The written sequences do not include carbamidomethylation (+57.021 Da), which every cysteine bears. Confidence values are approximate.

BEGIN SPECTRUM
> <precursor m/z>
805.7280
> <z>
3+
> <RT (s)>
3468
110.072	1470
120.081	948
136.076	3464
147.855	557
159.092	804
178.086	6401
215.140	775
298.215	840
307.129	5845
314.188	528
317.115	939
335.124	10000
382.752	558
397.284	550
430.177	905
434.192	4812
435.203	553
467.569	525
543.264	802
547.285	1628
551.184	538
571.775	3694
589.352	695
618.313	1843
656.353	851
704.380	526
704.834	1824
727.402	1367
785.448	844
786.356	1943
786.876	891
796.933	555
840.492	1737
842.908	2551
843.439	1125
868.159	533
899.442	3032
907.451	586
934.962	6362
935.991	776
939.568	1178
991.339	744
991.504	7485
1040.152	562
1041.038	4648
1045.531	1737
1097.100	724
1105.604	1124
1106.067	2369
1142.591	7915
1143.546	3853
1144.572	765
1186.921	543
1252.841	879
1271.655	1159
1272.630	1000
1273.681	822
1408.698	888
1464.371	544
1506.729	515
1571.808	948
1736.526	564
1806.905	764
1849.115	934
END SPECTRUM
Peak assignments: y10 2+ = 571.78, y12 2+ +HE = 704.83, y13 2+ +Y = 786.36, y14 2+ +L = 842.91, y15 2+ +L = 899.44, y16 2+ +A = 934.96, y17 2+ +L = 991.50, y18 2+ +V = 1041.04, b2 +[Acetyl]-YE = 335.12, b3 +V = 434.19, b5 +LA = 618.31, b2-H2O = 317.12, a1 = 178.09, a2 = 307.13, internal LAL = 298.22, internal VLAL = 397.28, immonium H = 110.07, immonium Y = 136.08
Leading candidate: [Acetyl]-YEVLALLYHEPPEDDKASQR (0.99)
Modified residues: acetylation on the N-terminus
Intensity explained: 57%
Cleavages seen: 8 of 19
From protein: Calsequestrin-1 (CASQ1, P31415)
Position in protein: 64-83
Taxon: Homo sapiens
Stretches of unproven order: Y1-E2, H9-E10, P11-R20

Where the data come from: Sample from Homo sapiens. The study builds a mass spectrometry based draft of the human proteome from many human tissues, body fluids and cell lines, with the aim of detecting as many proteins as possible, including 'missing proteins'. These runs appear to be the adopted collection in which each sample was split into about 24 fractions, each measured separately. The digest was prepared with trypsin. MS/MS fragmentation: HCD.